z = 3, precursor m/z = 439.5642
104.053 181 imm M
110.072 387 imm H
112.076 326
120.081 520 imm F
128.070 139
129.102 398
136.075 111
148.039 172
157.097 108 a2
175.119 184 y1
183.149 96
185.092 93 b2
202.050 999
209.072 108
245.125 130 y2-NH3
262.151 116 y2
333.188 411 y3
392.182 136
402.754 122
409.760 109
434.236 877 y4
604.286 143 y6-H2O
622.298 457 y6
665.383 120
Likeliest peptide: SPIHFLGMTASR (confidence 99%)
PTMs: none
Calculated monoisotopic mass: 1315.6707 Da
Mass error: +0.1 ppm
Source protein: IgE-binding protein (AFUA_6G00430, Q4W8Z7)
Order taken from the database: S1-P2, I3-L6, G7-M8

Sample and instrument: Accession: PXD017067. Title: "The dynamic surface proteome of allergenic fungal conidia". Proteolytic enzyme: trypsin. Run on Q Exactive.